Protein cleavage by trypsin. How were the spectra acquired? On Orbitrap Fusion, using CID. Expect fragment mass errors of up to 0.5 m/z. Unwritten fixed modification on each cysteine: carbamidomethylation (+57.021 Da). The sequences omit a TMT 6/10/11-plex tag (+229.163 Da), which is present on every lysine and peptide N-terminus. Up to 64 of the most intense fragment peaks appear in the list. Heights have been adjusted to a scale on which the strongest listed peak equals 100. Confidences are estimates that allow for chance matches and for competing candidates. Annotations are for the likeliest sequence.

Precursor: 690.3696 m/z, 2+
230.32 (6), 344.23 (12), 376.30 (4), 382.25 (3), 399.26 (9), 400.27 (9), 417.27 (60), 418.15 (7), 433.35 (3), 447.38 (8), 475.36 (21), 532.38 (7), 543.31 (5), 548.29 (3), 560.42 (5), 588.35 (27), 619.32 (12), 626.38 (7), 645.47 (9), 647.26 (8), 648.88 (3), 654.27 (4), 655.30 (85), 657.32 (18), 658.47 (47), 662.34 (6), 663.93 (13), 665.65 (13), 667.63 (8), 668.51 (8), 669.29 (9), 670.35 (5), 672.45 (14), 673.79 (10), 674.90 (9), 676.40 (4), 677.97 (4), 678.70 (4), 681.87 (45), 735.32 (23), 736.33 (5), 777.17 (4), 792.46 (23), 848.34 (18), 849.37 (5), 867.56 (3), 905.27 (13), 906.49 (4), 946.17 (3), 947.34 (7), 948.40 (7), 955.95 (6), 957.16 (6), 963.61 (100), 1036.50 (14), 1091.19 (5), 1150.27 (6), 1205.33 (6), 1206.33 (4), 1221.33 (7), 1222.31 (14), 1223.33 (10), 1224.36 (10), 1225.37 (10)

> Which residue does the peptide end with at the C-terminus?
Arginine (R)

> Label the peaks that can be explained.
417.27 is y3, 532.38 is y4, 645.47 is y5, 792.46 is y6, 905.27 is y7, 1036.50 is y8, 344.23 is b1, 475.36 is b2, 588.35 is b3, 735.32 is b4, 848.34 is b5, 963.61 is b6, 399.26 is y3-H2O, 447.38 is a2, 560.42 is a3, 418.15 is y3 13C, 736.33 is b4 13C, 849.37 is b5 13C

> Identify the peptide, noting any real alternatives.
- NMIFIDQNR, 0.99

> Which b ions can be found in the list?
b1, b2, b3, b4, b5 and b6.

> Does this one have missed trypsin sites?
Zero missed sites.